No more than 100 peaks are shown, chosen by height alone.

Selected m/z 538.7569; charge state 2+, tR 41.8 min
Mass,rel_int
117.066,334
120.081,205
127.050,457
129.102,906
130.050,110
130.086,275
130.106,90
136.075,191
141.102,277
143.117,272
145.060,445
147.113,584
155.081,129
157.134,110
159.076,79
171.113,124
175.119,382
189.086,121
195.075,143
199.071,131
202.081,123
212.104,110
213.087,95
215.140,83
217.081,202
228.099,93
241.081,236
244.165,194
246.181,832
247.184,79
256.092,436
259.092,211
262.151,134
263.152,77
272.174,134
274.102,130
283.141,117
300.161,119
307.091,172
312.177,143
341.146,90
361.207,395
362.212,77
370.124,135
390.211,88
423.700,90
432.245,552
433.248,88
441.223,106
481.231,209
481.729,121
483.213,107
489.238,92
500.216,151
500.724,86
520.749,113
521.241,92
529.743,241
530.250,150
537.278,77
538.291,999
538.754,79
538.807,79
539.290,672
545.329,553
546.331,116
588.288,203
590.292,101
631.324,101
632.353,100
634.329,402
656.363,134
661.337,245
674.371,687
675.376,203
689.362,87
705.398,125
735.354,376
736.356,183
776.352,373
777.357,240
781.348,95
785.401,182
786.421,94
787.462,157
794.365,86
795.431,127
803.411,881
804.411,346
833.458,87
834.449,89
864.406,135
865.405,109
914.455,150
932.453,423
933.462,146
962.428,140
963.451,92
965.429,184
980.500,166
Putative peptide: GSEEELADVK (secure)
Formula: C44H73N11O20
Monoisotopic mass: 1075.5033 Da
Matched intensity: 47%
Cleavages seen: 8 of 9
Annotation:
147.113: y1
246.181: y2
361.207: y3
432.245: y4
545.329: y5
674.371: y6
803.411: y7
932.453: y8
145.060: b2
274.102: b3
129.102: y1-H2O
130.086: y1-NH3
656.363: y6-H2O
785.401: y7-H2O
127.050: b2-H2O
256.092: b3-H2O
117.066: a2
538.754: precursor++
189.086: internal SE-CO
199.071: internal SE-H2O
217.081: internal SE
241.081: internal EE-H2O
259.092: internal EE
130.106: y1-H2O 13C
247.184: y2 13C
362.212: y3 13C
433.248: y4 13C
546.331: y5 13C
675.376: y6 13C
804.411: y7 13C
933.462: y8 13C
Probable second peptide in the scan: NPEFFEHR [z=2] - y1 175.119, b2 212.104, y2 312.177, b3 341.146, y3 441.223, y4 588.288, y5 735.354

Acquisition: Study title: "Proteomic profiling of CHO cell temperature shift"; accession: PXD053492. The origin of the sample is Cricetulus griseus. Conditions of this sample: strain: CHO-K1 (monoclonal antibody producing); material: cells; medium: SFM-II; treatment: 37 °C (no shift). Cleaved with trypsin. Which instrument and fragmentation? Orbitrap Eclipse and HCD.